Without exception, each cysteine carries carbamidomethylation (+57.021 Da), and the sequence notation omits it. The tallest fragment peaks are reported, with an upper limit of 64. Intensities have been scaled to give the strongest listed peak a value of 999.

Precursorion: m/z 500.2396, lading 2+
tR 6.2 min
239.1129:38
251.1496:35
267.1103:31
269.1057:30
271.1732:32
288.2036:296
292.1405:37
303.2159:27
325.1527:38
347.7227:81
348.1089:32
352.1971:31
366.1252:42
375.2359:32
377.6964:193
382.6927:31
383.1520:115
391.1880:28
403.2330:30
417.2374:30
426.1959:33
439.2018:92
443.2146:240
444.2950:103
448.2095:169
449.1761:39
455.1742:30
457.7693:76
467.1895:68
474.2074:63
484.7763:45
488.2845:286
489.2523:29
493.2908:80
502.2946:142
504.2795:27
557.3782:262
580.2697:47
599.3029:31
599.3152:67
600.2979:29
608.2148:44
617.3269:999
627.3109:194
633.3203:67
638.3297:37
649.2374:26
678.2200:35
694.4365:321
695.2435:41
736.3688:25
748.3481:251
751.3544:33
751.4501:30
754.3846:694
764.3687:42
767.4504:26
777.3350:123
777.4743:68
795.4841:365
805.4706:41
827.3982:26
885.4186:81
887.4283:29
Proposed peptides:
1. NMHEAELR (secure)
Precursor mass error: +4.3 ppm; Explained intensity: 49%; Bond coverage: 5 of 7; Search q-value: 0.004; Neutral mass: 998.465 Da
Peak labels:
239.1129:38 internal HE-CO
251.1496:35 unassigned
267.1103:31 internal HE
269.1057:30 internal MH
271.1732:32 y2-NH3
288.2036:296 y2
292.1405:37 unassigned
303.2159:27 unassigned
325.1527:38 unassigned
347.7227:81 unassigned
348.1089:32 unassigned
352.1971:31 unassigned
366.1252:42 b3-NH3
375.2359:32 unassigned
377.6964:193 y6 2+
382.6927:31 unassigned
383.1520:115 b3
391.1880:28 unassigned
403.2330:30 unassigned
417.2374:30 unassigned
426.1959:33 unassigned
439.2018:92 unassigned
443.2146:240 y7 2+
444.2950:103 unassigned
448.2095:169 unassigned
449.1761:39 unassigned
455.1742:30 unassigned
457.7693:76 unassigned
467.1895:68 internal HEAE
474.2074:63 unassigned
484.7763:45 unassigned
488.2845:286 y4
489.2523:29 unassigned
493.2908:80 unassigned
502.2946:142 unassigned
504.2795:27 unassigned
557.3782:262 unassigned
580.2697:47 unassigned
599.3029:31 unassigned
599.3152:67 y5-H2O
600.2979:29 y5-NH3
608.2148:44 unassigned
617.3269:999 y5
627.3109:194 unassigned
633.3203:67 unassigned
638.3297:37 unassigned
649.2374:26 unassigned
678.2200:35 unassigned
694.4365:321 unassigned
695.2435:41 b6-NH3
736.3688:25 y6-H2O
748.3481:251 unassigned
751.3544:33 unassigned
751.4501:30 unassigned
754.3846:694 y6
764.3687:42 unassigned
767.4504:26 unassigned
777.3350:123 unassigned
777.4743:68 unassigned
795.4841:365 unassigned
805.4706:41 unassigned
827.3982:26 unassigned
885.4186:81 y7
887.4283:29 unassigned

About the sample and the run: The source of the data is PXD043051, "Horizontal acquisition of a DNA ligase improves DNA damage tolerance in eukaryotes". This one is from Adineta vaga. Sample details: material: whole animal soluble protein extract. The sample was digested using trypsin. Spectra were acquired on timsTOF Pro.